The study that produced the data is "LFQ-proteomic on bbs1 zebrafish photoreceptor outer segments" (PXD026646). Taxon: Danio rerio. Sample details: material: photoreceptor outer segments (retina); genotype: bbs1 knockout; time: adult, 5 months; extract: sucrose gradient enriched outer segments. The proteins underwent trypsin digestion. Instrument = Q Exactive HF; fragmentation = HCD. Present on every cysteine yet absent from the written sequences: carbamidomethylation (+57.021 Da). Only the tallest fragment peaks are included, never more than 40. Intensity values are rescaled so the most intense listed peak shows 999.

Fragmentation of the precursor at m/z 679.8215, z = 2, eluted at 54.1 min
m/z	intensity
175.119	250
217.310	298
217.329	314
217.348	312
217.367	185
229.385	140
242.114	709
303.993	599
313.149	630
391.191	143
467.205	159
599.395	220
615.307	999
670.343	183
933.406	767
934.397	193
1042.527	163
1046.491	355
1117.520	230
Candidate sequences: {"[+42.0106]-AQALSEEEFHR": "90%"}
Modifications: acetylation on the N-terminus
Elemental formula: C58H87N17O21
Monoisotopic mass: 1357.6262 Da
Precursor mass error: +1.6 ppm
Matched intensity: 45%
Cleavages seen: 4 of 10
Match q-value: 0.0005
From protein: GRIP1-associated protein 1 (gripap1, B0UYE9)
Precursor neutral mass: 1357.628 Da
Ions assigned:
ion	m/z
y(1)	175.119
y(7)	933.406
y(7)^2+	467.205
y(8)	1046.491
y(9)	1117.520
b(2)	242.114
b(3)	313.149